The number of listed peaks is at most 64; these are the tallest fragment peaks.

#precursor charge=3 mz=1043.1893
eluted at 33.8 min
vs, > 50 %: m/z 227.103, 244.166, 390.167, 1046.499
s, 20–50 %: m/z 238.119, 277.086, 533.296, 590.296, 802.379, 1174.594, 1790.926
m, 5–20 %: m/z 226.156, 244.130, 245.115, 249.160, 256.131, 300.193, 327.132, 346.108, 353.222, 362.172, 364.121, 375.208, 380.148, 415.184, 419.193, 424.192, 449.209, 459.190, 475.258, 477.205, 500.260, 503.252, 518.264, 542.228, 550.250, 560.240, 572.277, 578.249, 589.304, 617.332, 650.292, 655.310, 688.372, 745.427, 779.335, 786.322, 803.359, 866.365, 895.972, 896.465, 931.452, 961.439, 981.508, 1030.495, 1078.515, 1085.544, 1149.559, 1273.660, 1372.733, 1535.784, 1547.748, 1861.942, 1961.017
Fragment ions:
244.166: y2 +PK
375.208: y3 +M
590.296: y5 +NT
802.379: y7 +PD
1046.499: y9 +PF
1174.594: y10 +K
1273.660: y11 +V
1372.733: y12 +V
1535.784: y13 +Y
1790.926: y16 +PSA
895.972: y16++
1861.942: y17 +A
1961.017: y18 +V
415.184: b4
578.249: b5 +Y
226.156: y2-H2O
572.277: y5-H2O
560.240: b5-H2O
550.250: a5
238.119: internal APS-H2O
256.131: internal APS
300.193: internal SIV
327.132: internal PDN
390.167: internal PEY
419.193: internal PSAY
424.192: internal YIM(+15.99)
477.205: internal IM(+15.99)ES
503.252: internal PEYI
518.264: internal PSAYV
617.332: internal PSAYVV
Best candidate: STPEYIM(+15.99)ESIVAPSAYVVKPFPDNTMPK
Confidence in the match: secure, 99%
Lower-ranked matches: nothing close
Modifications: oxidation on M7; Formula: C142H219N31O44S2; Intensity explained: 57%; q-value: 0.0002; Taxon: Nitrospira moscoviensis; Residues the ladder does not order: S1-E4, I6-I10, P13-A15, P20-F21, P22-D23, N24-T25, P27-K28

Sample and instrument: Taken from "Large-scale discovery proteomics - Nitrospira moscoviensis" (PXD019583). The sample material stems from Nitrospira moscoviensis. Proteins were cut into peptides with trypsin. Acquired on Q Exactive.